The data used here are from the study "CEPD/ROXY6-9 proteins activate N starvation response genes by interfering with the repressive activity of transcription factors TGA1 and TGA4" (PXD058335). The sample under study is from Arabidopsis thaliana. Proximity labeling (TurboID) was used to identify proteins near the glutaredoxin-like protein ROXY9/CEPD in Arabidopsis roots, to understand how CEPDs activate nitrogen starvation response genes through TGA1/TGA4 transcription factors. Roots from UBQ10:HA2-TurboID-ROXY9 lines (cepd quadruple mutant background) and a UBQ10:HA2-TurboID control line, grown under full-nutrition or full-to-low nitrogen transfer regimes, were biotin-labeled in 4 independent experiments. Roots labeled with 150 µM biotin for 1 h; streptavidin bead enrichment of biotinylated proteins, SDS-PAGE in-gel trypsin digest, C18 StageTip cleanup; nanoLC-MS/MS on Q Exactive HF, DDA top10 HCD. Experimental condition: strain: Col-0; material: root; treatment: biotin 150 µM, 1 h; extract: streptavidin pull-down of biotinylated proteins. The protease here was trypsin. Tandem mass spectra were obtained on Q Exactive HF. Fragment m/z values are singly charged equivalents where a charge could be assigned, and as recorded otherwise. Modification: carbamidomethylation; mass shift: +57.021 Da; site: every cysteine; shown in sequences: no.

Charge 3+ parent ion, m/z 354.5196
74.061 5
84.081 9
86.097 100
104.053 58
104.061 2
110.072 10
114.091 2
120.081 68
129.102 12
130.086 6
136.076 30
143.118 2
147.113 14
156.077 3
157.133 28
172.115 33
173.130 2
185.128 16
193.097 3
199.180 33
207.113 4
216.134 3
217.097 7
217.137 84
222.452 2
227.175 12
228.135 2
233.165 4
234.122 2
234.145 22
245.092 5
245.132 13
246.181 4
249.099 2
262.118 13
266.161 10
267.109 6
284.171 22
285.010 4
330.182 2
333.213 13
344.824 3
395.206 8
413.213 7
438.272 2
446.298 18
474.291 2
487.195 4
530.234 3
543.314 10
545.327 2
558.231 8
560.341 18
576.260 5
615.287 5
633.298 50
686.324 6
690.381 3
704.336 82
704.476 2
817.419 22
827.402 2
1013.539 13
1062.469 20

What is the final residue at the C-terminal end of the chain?
It is lysine (K).

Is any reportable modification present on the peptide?
Negative.

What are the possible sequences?
MILAGYEHK, secure, 99%

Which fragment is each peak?
y1++ 74.061, imm(K-NH3) 84.081, imm(L/I) 86.097, imm(M) 104.053, imm(H) 110.072, y1-H2O 129.102, y1-NH3 130.086, imm(Y) 136.076, y1 147.113, internal-LA-CO 157.133, internal-LA 185.128, internal-IL-CO 199.180, y3++ 207.113, a2 217.137, internal-IL 227.175, b2 245.132, internal-EH-H2O 249.099, y2-H2O 266.161, internal-EH 267.109, y2 284.171, y3-H2O 395.206, y3 413.213, internal-GYEH 487.195, y5-H2O 615.287, y5 633.298, y6-H2O 686.324, y6 704.336, y7 817.419

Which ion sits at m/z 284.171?
The m/z 284.171 peak is y2, meaning the last 2 residues (HK), charge 1+.

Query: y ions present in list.
y1, y2, y3, y5, y6 and y7.